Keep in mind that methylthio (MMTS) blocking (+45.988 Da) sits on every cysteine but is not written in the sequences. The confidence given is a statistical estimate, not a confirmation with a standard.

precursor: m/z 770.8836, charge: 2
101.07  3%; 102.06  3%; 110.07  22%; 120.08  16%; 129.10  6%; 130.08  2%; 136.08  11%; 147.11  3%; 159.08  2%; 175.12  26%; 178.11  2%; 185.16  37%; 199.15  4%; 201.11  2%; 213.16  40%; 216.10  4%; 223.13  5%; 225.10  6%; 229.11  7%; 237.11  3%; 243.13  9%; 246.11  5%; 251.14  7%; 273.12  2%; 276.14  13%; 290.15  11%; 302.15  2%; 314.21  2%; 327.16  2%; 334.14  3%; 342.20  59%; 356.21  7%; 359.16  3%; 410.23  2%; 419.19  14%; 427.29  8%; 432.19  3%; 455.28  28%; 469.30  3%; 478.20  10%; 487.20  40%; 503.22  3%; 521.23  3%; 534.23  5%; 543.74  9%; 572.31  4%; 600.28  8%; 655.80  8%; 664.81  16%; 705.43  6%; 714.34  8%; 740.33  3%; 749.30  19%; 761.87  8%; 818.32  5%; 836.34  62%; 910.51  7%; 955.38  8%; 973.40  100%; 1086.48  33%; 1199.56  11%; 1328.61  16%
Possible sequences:
1. LVELIHSSQDEDR: very strong, 99%
Chemical formula: C64H105N19O25 | Calculated monoisotopic mass: 1539.7529 Da | Error: -0.2 ppm | Explained intensity: 82% | Bonds covered: 10 of 12 | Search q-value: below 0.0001 | Species: Gallus gallus | Precursor neutral mass: 1539.753 Da | Order taken from the database: S8-D10
Labelled peaks:
101.07,immonium Q
102.06,immonium E
110.07,immonium H
175.12,y1
185.16,a2
213.16,b2
216.10,int. SQ
243.13,int. EL
273.12,y2-NH3
290.15,y2
314.21,a3
342.20,b3
419.19,y3
427.29,a4
455.28,b4
478.20,y8-H2O++
487.20,y8++
543.74,y9++
600.28,y10++
655.80,y11-H2O++
664.81,y11++
705.43,b6
714.34,y12++
749.30,y6
761.87,p-H2O++
818.32,y7-H2O
836.34,y7
955.38,y8-H2O
973.40,y8
1086.48,y9
1199.56,y10
1328.61,y11

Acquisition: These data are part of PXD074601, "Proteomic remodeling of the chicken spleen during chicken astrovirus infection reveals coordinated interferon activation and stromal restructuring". The sample is from Gallus gallus. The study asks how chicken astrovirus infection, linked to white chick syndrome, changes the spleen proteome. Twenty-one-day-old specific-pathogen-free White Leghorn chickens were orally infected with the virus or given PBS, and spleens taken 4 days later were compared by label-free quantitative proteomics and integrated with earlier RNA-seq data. Recorded for this sample: strain: specific-pathogen-free White Leghorn; material: spleen; time: 4 days post-infection. Digestion was done with trypsin. Measurements were performed with Q Exactive as the instrument.